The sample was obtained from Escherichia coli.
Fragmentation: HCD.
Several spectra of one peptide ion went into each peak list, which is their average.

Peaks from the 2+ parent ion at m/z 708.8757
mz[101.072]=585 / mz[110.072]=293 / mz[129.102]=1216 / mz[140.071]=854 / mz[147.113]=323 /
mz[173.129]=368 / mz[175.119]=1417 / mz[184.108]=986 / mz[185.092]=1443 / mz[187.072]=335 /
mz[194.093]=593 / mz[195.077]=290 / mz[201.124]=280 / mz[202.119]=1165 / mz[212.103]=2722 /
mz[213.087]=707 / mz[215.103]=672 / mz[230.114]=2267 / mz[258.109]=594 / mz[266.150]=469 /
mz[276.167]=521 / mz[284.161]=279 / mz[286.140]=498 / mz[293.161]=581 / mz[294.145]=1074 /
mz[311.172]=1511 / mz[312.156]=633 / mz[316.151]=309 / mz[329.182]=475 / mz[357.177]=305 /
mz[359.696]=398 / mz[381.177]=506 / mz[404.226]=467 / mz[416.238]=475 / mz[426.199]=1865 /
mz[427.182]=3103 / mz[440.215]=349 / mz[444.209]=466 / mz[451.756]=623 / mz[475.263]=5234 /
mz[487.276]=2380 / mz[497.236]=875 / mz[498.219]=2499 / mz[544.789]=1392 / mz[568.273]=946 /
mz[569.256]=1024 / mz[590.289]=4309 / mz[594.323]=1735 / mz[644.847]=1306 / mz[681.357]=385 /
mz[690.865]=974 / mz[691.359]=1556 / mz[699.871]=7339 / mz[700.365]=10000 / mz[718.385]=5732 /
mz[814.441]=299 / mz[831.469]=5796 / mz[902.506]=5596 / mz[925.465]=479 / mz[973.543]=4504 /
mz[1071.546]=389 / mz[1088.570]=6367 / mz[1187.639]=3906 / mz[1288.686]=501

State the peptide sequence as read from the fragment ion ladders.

The neutral mass is 1415.737 Da for the 2+ precursor at m/z 708.8757.

In the y series, reading runs from the C-terminus and begins at water plus a proton (19.018):
y1 175.119: +156.101 = R
y2 276.167: +101.048 = T
y3 404.226: +128.059 = Q
y4 475.263: +71.037 = A
y5 590.289: +115.026 = D
y6 718.385: +128.096 = K
y7 831.469: +113.084 = L/I
y8 902.506: +71.037 = A
y9 973.543: +71.037 = A
y10 1088.570: +115.027 = D
y11 1187.639: +99.069 = V
y12 1288.686: +101.047 = T
From the final y ion to the full peptide (MH+): 128.06 = Q

The b ladder begins at 1.007 (a proton) and is read from the N-terminus:
b2 230.114: +229.107 = tentatively Q + T, order unknown
b3 329.182: +99.068 = V
b4 444.209: +115.027 = D

The matched sequence, QTVDAALKDAQTR, has a theoretical mass of 1415.737 Da. The steps do not tell L from I, so the letters chosen there are not shown by the ladders.

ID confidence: high
Peak annotations: 101.072 (a1+), 173.129 (int TV-CO), 175.119 (y1+), 187.072 (int DA), 201.124 (int TV), 202.119 (a2+), 212.103 (b2-H2O+), 213.087 (b2-NH3+), 215.103 (int VD), 230.114 (b2+), 258.109 (int DAA), 276.167 (y2+), 286.140 (int VDA), 311.172 (b3-H2O+), 312.156 (b3-NH3+), 316.151 (int TVD), 329.182 (b3+), 357.177 (int VDAA), 359.696 (y6++), 404.226 (y3+), 416.238 (y7++), 426.199 (b4-H2O+), 427.182 (b4-NH3+), 444.209 (b4+), 451.756 (y8++), 475.263 (y4+), 487.276 (y9++), 497.236 (b5-H2O+), 498.219 (b5-NH3+), 544.789 (y10++), 568.273 (b6-H2O+), 569.256 (b6-NH3+), 590.289 (y5+), 594.323 (y11++), 644.847 (y12++), 681.357 (b7-H2O+), 699.871 (precursor-H2O++), 700.365 (precursor-NH3++), 718.385 (y6+), 814.441 (y7-NH3+), 831.469 (y7+), 902.506 (y8+), 925.465 (b9-NH3+), 973.543 (y9+), 1071.546 (y10-NH3+), 1088.570 (y10+), 1187.639 (y11+), 1288.686 (y12+)